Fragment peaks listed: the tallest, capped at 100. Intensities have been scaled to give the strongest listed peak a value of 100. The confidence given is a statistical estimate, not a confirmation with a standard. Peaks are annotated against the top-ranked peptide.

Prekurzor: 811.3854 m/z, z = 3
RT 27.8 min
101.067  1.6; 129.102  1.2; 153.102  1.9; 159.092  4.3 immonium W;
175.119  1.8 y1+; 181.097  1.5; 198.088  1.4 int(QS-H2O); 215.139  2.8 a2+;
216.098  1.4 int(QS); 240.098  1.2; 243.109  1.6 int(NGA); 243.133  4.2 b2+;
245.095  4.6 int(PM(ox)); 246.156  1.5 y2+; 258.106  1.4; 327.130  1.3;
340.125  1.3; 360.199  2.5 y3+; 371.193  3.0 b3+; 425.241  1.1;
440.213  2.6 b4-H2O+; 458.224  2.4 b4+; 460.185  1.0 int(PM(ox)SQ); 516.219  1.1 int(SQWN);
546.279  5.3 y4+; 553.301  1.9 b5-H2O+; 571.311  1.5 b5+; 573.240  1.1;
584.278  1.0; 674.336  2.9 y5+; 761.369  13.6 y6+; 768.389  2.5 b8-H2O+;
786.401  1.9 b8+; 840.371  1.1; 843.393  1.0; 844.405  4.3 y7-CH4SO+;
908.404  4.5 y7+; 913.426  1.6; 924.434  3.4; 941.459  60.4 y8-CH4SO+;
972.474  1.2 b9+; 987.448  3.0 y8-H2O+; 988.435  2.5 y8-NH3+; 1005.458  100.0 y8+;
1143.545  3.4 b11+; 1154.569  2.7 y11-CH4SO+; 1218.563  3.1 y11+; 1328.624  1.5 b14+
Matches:
* IEQSLGSAWNGAGGVPM(ox)SQWNAR, secure
Elemental formula: C104H158N32O34S
Precursor mass error: +0.2 ppm
Share of listed intensity explained: 92%
Backbone bonds with an ion: 17 of 22
Observed mass: 2431.134 Da

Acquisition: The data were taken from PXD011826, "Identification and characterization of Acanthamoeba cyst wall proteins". The sample under study is from Acanthamoeba castellanii str. Neff. The proteins had been digested by trypsin.